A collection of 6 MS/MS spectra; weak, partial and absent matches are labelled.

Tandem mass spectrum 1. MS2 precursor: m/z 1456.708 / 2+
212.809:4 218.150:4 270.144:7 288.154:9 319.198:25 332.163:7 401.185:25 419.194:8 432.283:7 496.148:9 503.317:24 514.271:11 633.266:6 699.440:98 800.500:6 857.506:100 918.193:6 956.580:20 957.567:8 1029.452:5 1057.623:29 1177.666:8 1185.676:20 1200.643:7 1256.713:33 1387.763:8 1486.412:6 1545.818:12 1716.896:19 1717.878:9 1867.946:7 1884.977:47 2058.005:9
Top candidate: SISMIC[Carbamidomethyl]YGDPAGNSAMAQTVGTPVAITAK as its M+1 isotope - very high, 99%
Peak annotations: 218.150 -> y2; 270.144 -> b3-H2O; 288.154 -> b3; 319.198 -> y3; 332.163 -> internal-ISM; 401.185 -> b4-H2O; 419.194 -> b4; 432.283 -> y4; 496.148 -> internal-C[Carbamidomethyl]YGD; 503.317 -> y5; 514.271 -> b5-H2O; 699.440 -> y7; 857.506 -> y9; 956.580 -> y10; 1057.623 -> y11; 1185.676 -> y12; 1256.713 -> y13; 1387.763 -> y14; 1545.818 -> y16; 1716.896 -> y18; 1867.946 -> y20-NH3; 1884.977 -> y20

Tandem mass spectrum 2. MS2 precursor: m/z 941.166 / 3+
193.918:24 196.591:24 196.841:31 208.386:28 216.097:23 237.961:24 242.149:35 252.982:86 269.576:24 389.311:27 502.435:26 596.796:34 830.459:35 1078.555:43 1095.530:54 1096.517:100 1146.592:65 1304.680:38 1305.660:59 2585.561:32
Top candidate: [Carbamyl]-KFEQGFIMAPLVLSATNTVADVIDAK - very low, 25%
Peak annotations: 216.097 -> b3-NH3++; 596.796 -> b10++; 830.459 -> y8; 1095.530 -> b9; 1146.592 -> y11; 1304.680 -> y13; 1305.660 -> b11

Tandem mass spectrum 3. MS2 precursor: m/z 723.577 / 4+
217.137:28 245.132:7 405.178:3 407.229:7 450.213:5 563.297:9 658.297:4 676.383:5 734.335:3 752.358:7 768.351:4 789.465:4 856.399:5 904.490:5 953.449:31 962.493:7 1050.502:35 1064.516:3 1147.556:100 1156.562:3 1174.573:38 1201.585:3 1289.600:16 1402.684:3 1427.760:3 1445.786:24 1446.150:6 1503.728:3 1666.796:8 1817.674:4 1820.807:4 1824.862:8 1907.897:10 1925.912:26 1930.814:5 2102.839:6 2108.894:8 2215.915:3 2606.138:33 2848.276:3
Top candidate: [Carbamyl]-GGKPGETIC[Carbamidomethyl]QC[Carbamidomethyl]SKDEHC[Carbamidomethyl]DLILMGSR - very low, 35%
Peak annotations: 450.213 -> y4; 563.297 -> y5; 676.383 -> y6; 789.465 -> y7; 904.490 -> y8; 1064.516 -> y9; 1201.585 -> y10; 1446.150 -> precursor++; 1820.807 -> y15; 2102.839 -> b18; 2108.894 -> y17; 2215.915 -> b19; 2606.138 -> y22

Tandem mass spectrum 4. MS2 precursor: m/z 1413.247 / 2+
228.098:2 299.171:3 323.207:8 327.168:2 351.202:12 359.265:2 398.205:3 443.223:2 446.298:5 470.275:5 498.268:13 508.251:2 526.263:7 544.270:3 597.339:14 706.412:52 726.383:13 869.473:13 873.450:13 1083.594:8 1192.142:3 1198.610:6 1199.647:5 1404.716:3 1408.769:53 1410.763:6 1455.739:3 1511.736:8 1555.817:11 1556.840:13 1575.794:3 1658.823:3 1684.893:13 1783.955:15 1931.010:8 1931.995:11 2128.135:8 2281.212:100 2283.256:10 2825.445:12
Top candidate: VAQSGTPGPVFVEFPIDTLYPYSLVK as its M+1 isotope - very high, 99%
Peak annotations: 299.171 -> b3; 351.202 -> internal-PGPV; 359.265 -> y3; 443.223 -> b5; 446.298 -> y4; 498.268 -> internal-PGPVF; 526.263 -> b6-H2O; 544.270 -> b6; 597.339 -> internal-PGPVFV; 706.412 -> y6; 869.473 -> y7; 1083.594 -> y9; 1408.769 -> y12; 1684.893 -> y14; 1783.955 -> y15; 1931.010 -> y16; 2281.212 -> y20

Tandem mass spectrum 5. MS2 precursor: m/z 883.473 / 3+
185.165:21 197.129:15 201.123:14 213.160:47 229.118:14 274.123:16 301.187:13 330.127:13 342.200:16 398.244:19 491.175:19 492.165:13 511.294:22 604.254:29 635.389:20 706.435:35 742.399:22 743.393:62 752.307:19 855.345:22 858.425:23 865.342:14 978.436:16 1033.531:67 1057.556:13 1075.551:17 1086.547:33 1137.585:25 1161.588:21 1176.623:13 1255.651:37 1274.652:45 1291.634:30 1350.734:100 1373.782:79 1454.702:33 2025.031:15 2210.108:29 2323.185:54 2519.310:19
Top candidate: KPVINAGDGVGEHPTQALLDVFTIR as its M+1 isotope - low, 40%
Peak annotations: 342.200 -> internal-LLD; 635.389 -> y5; 1137.585 -> b12; 1274.652 -> b13; 1373.782 -> y12; 2025.031 -> y19; 2210.108 -> y21; 2323.185 -> y22; 2519.310 -> y24

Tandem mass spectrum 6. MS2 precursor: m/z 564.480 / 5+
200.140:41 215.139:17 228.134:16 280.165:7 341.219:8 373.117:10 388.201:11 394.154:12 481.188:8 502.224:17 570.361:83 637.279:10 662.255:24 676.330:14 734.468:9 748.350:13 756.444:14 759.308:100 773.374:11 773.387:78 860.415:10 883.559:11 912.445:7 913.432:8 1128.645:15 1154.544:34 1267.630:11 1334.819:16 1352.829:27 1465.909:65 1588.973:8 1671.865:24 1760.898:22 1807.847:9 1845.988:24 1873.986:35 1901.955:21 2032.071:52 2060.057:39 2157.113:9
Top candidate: C[Pyro-carbamidomethyl]LHSVGKPLKEGEKDVLWPC[Carbamidomethyl]DPDR - low, 40%
Peak annotations: 373.117 -> internal-PC[Carbamidomethyl]D; 394.154 -> b3; 481.188 -> b4; 502.224 -> y4; 637.279 -> b6; 662.255 -> y5; 748.350 -> b7-NH3; 759.308 -> y6; 913.432 -> y15-H2O++; 1760.898 -> b16; 1845.988 -> a17; 1873.986 -> b17; 2032.071 -> a18; 2060.057 -> b18; 2157.113 -> b19

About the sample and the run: Biological source: Nematostella vectensis. The protease here was trypsin. The experiment used Q Exactive as its mass spectrometer. The peak lists were processed by MaxQuant, which moves fragments of known charge to their 1+ m/z.